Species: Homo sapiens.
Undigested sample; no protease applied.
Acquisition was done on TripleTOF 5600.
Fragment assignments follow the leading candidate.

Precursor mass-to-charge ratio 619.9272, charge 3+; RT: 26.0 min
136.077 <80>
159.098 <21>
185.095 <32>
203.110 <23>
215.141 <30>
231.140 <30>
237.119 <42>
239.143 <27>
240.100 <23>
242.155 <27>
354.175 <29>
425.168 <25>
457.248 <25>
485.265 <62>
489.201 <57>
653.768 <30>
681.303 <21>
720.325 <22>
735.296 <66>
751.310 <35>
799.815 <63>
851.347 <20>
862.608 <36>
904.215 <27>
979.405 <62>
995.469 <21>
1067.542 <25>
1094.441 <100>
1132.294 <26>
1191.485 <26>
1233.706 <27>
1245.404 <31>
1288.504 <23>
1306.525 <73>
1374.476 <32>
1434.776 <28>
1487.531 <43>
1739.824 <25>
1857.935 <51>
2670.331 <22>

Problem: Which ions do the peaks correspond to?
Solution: b4 = 489.201 | b7 +KCM = 851.347 | b8 +Q = 979.405 | b9 +D = 1094.441 | b10 +P = 1191.485 | b11 +D = 1306.525 | b11^2+ = 653.768 | b12^2+ +Y = 735.296 | b13^2+ +E = 799.815 | b11-H2O = 1288.504 | a2 = 185.095 | immonium Y = 136.077

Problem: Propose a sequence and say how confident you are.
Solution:
  DPFEKCMQDPDYEQL, probability 99%

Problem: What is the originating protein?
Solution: L-amino-acid oxidase (IL4I1, Q96RQ9), residues 31 to 45.

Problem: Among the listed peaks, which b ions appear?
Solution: b4, b7, b8, b9, b10, b11, b12 and b13.

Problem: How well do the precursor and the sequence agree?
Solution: The calculated m/z is 619.9272, so the error is 0.0 ppm.